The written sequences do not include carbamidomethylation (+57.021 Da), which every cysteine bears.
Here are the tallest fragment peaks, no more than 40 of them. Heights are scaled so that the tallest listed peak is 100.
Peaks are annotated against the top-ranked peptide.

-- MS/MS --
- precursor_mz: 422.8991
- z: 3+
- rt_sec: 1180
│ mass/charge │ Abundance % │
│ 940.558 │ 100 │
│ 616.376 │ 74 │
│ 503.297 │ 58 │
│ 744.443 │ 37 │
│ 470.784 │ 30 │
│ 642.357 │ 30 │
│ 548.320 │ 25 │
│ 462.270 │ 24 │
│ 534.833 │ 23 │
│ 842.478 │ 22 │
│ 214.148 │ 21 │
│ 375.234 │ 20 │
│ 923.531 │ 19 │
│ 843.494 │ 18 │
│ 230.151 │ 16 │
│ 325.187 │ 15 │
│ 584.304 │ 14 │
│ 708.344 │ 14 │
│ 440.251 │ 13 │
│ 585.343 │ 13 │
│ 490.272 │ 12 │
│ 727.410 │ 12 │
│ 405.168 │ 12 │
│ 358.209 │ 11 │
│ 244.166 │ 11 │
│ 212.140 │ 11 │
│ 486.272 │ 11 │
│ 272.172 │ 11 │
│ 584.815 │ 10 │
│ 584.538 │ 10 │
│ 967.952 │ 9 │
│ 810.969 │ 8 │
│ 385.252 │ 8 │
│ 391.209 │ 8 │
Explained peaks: 272.172 -> y(2) +PR, 385.252 -> y(3) +L, 585.343 -> y(5) +AE, 642.357 -> y(6) +G, 842.478 -> y(7) +K(lac), 490.272 -> y(8)^2+ +H, 584.304 -> y(10)^2+ +ST
Peptide: VSTHK(lac)GAELPR
Match probability: 40%
Could also be: n/a
Precursor neutral mass: 1265.675 Da

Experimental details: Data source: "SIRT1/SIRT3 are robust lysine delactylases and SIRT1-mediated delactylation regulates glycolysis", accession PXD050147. Sample organism: Homo sapiens. Experimental condition: strain: HepG2; material: cells; health: hepatoblastoma; genotype: SIRT1 knockout; extract: lysine lactylation peptide enrichment (pan anti-Kla). Peptides were produced with trypsin as the protease. Instrument: Q Exactive HF, HCD.